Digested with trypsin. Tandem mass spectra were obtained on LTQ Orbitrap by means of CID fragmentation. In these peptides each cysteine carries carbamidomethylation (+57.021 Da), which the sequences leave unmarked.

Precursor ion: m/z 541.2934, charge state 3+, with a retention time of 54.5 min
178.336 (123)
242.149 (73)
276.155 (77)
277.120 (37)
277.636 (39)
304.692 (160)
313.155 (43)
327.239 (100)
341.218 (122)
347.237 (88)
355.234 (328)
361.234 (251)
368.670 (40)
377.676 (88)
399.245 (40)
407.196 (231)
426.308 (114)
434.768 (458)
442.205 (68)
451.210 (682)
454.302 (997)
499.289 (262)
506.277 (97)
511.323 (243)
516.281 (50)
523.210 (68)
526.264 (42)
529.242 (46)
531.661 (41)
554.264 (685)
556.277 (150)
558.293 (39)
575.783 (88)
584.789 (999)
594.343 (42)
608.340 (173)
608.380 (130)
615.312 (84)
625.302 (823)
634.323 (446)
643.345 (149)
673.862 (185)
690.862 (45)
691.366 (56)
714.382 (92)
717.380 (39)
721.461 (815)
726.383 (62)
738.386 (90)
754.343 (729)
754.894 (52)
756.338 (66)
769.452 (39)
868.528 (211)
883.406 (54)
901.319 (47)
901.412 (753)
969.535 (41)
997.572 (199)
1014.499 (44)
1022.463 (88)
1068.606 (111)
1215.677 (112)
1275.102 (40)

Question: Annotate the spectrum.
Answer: 584.79 = y10++; 454.30 = b5; 625.30 = y5; 721.46 = b8; 901.41 = y7; 754.34 = y6; 554.26 = y4; 451.21 = y7++; 634.32 = y11++; 355.23 = b4; 511.32 = b6; 407.20 = y3; 868.53 = b9; 997.57 = b10; 556.28 = y9++; 608.38 = b7; 341.22 = int(GAIV); 426.31 = a5; 1215.68 = b12; 1068.61 = b11; 327.24 = a4; 377.68 = y6++; 575.78 = y10-H2O++; 276.16 = y2; 242.15 = b3; 442.21 = y7-H2O++; 726.38 = y13++; 691.37 = y12++ 13C; 883.41 = y7-H2O; 754.89 = y14++; 690.86 = y12++; 1014.50 = y8; 313.16 = y5++; 368.67 = y6-H2O++; 277.64 = y4++; 717.38 = y13-H2O++; 558.29 = int(PLFEA); 277.12 = int(FE)

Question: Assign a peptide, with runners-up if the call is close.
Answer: IGAIVGPLFEAFMEK - near certain

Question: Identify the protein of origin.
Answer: Putative long chain fatty acid-CoA ligase VraA (acsA, A0A8G2HXY4), residues 122 to 136 (shared; other genes: 5).

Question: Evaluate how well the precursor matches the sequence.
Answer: The computed m/z is 541.2935; the error is therefore -0.1 ppm.

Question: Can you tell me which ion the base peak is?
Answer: The ion at m/z 584.789 is y10++, corresponding to the last 10 residues (GPLFEAFMEK), charge 2+.